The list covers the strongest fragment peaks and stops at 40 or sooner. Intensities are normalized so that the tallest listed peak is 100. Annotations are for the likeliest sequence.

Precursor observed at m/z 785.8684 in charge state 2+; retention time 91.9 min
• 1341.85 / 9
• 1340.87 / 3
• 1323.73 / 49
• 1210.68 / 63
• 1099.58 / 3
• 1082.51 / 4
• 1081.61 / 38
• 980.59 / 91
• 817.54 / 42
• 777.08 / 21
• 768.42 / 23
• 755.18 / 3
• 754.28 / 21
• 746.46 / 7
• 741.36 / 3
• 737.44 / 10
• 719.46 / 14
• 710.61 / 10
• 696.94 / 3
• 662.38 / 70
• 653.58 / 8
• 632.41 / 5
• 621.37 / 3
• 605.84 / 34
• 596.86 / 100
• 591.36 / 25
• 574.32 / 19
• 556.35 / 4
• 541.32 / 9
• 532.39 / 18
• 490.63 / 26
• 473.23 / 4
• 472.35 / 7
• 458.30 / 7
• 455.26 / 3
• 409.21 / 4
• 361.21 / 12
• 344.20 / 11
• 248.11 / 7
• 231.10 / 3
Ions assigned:
m/z 248.11: y2 +ND
m/z 361.21: y3 +L
m/z 591.36: y5 +TE
m/z 754.28: y6 +Y
m/z 1099.58: y9 +C[Carbamidomethyl]NA
m/z 472.35: b2 +[TMT6plex]-EI
m/z 632.41: b3 +C[Carbamidomethyl]
m/z 746.46: b4 +N
m/z 817.54: b5 +A
m/z 980.59: b6 +Y
m/z 1081.61: b7 +T
m/z 1210.68: b8 +E
m/z 1323.73: b9 +L
m/z 231.10: y2-NH3
m/z 344.20: y3-NH3
m/z 574.32: y5-NH3
m/z 737.44: y6-NH3
m/z 777.08: prec-H2O^2
m/z 755.18: y6+i
Putative IDs:
1. [TMT6plex]-EIC[Carbamidomethyl]NAYTELND 99%
Calculated mass: 1569.7184 Da
Precursor error: +2.5 ppm
Bond coverage: 8 of 10
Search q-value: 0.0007
Organism: Homo sapiens
Neutral mass: 1569.722 Da
Stretches of unproven order: E1-I2, N10-D11

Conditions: The sample was taken from Homo sapiens. The sample: run type: fraction series; strain: Jurkat; material: cells; health: T-cell acute lymphoblastic leukemia cell line; time: 4 hours; tmt channels: vehicle (DMSO) x3, ALV1 1 µM, ALV2 1 µM; fraction: 13. Proteins were digested with trypsin. The measurements used Orbitrap Fusion Lumos as the mass spectrometer and CID for fragmentation. The fragment scans are low resolution (about ±0.5 m/z).